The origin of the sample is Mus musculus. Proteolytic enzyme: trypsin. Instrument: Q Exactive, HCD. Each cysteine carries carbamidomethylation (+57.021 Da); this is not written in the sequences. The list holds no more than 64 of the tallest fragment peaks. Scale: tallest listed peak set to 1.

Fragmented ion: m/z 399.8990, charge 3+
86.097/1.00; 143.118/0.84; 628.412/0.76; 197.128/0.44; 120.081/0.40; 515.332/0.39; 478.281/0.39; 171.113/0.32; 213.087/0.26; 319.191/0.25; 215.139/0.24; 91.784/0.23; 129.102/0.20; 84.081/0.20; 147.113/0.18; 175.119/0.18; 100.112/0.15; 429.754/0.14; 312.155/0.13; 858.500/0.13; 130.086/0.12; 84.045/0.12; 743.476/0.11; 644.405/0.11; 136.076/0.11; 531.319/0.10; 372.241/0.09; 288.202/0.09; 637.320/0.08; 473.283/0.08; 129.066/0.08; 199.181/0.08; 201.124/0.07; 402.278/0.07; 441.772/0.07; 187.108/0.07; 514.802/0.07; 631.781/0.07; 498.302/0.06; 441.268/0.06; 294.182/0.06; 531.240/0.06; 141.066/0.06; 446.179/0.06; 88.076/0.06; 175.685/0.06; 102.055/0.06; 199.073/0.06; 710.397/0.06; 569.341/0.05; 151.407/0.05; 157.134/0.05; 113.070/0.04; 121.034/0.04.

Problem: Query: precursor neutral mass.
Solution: By the relation M = (m/z − 1.00728) × 3, M is 1196.675 Da.

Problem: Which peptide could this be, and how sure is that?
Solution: ELPDVLERVK (very strong, 99%)

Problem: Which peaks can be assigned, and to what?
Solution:
86.097 imm(L/I)
478.281 y(8)^2
319.191 y(8)^3
215.139 a(2)
129.102 y(1)-18
84.081 imm(K-17)
147.113 y(1)
429.754 y(7)^2
312.155 int PDV
858.500 y(7)
130.086 y(1)-17
84.045 imm(E-18)
743.476 y(6)
644.405 y(5)
531.319 y(4)
372.241 y(6)^2
402.278 y(3)
498.302 int VLER
102.055 a(1)